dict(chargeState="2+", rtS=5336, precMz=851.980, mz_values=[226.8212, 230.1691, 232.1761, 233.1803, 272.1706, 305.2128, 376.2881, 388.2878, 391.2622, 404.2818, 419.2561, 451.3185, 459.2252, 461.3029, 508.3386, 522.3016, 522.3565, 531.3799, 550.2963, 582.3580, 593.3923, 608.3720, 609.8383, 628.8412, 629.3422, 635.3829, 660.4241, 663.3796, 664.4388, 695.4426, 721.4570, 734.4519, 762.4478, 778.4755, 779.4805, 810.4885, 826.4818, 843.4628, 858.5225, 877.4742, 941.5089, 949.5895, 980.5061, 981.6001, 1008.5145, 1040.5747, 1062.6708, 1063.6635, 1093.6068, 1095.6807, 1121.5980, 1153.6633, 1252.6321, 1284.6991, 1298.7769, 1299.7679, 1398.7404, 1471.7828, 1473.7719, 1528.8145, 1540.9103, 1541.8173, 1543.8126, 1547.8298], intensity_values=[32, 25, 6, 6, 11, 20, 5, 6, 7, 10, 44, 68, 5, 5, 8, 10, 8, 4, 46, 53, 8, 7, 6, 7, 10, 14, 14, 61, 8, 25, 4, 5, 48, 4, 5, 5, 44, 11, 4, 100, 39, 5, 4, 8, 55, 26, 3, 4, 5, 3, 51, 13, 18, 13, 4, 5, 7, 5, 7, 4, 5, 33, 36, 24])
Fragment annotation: y1 +K(tmtpro) at 451.32, y2 +M at 582.36, y3 +I at 695.44, y4 +M at 826.48, y5 +D at 941.51, y6 +V at 1040.57, y7 +L at 1153.66, y8 +M at 1284.70, b1 +(tmtpro)-N at 419.26, b2 +M at 550.30, b3 +L at 663.38, b4 +V at 762.45, b5 +D at 877.47, b6 +M at 1008.51, b7 +I at 1121.60, b8 +M at 1252.63, a1 at 391.26, a2 at 522.30, a3 at 635.38, a4 at 734.45, a7 at 1093.61, precursor-NH3++ at 843.46, int. MLVD at 459.23, tag ion at 305.21
First choice: (tmtpro)-NMLVDMIMK(tmtpro)
P(correct): 0.99
Mods: a TMTpro tag on the N-terminus and a TMTpro tag on K9; Theoretical neutral mass: 1701.9477 Da; Matched intensity: 68%; Bond coverage: 8 of 8; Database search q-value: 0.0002; Protein: PLD phosphodiesterase domain-containing protein (Bd3603, Q6MHE6); Location: 487-495; Species: Bdellovibrio bacteriovorus

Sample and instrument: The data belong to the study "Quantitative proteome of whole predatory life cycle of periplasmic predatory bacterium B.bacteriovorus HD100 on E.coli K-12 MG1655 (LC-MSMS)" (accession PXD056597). Sample species: Bdellovibrio bacteriovorus HD100. Sample details: strain: HD100 and K-12 MG1655; material: cell pellet; genotype: wild type; medium: Ca/HEPES buffer. The sample was digested using trypsin. Spectrometer: Orbitrap Fusion Lumos.